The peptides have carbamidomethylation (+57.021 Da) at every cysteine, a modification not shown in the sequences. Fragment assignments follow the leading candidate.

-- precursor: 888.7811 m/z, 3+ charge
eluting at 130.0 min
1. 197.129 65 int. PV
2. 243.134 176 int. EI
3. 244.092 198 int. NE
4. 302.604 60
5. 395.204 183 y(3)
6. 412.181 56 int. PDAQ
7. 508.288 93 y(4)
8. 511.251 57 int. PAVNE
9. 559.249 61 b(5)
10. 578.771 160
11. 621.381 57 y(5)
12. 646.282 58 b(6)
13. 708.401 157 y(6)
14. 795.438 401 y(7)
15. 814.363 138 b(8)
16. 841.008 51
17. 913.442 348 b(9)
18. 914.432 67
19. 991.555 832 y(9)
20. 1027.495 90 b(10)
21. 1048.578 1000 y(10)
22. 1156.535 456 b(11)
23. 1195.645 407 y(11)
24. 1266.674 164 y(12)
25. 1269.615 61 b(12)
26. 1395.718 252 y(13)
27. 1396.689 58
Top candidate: FPDAQSPAVNEIEAFGPVSSIIGYR (secure)
Calculated monoisotopic mass: 2663.3231 Da
Precursor error: -0.6 ppm
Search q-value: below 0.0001
Protein match: Phenylacetic acid degradation bifunctional protein PaaZ (paaZ, A0AAD3X1Q4)
Protein positions: 397-421

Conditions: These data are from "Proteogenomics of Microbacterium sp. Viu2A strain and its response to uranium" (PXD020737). Organism: Microbacterium sp. The sample: strain: Viu2A. Enzymatic digestion was performed using trypsin. The spectra were recorded on Q Exactive HF.